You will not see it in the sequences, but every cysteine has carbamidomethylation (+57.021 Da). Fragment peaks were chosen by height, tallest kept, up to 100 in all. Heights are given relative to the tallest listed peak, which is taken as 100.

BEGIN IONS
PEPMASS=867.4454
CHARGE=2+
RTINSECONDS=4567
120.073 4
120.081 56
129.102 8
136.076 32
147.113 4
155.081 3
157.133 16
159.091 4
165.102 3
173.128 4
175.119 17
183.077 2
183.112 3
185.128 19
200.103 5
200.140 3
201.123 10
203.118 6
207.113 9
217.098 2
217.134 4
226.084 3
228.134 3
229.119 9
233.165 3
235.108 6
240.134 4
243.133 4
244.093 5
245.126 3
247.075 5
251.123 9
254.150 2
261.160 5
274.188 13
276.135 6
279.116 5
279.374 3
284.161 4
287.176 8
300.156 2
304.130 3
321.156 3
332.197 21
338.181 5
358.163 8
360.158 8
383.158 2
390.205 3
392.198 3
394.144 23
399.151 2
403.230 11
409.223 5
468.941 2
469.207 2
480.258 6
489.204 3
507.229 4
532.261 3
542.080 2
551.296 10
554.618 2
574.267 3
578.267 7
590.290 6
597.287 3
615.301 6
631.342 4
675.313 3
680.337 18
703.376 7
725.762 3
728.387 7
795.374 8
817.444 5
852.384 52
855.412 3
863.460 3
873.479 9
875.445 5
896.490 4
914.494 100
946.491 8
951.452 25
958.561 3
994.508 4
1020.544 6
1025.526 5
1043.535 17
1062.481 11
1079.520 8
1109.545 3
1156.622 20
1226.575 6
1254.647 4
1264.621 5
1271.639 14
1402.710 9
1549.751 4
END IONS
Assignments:
175.119 y1
274.188 y2
403.230 y3
631.342 y5
817.444 y7
409.223 y7²⁺
914.494 y8
1043.535 y9
1156.622 y10
1271.639 y11
1549.751 y13
185.128 b2
332.197 b3
578.267 b5
896.490 y8-H2O
1025.526 y9-H2O
157.133 a2
201.123 internal DL-CO
229.119 internal DL
233.165 internal IF-CO
243.133 internal LE
247.075 internal MD
251.123 internal FM-CO
261.160 internal IF
279.116 internal FM
284.161 internal PSV
358.163 internal DLE
360.158 internal MDL
392.198 internal IFM
394.144 internal FMD
489.204 internal MDLE
507.229 internal IFMD
120.081 immonium F
Likeliest peptide: AIFMDLEPSVIDEVR
Confidence: strong, 95%
Mods: none
Calculated monoisotopic mass: 1732.8706 Da
Share of listed intensity explained: 52%
Backbone bonds with an ion: 11 of 14
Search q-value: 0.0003
Protein: Tubulin alpha chain (RRG08_048975, A0AAE1CWV1)
Measured neutral mass: 1732.876 Da
Order taken from the database: A1-I2, S9-V10, I11-D12

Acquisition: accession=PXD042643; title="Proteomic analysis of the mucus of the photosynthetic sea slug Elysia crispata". Source organism: Elysia crispata. The peptides result from digestion with trypsin. The fragmentation method was HCD, and the measurements were made on Q Exactive.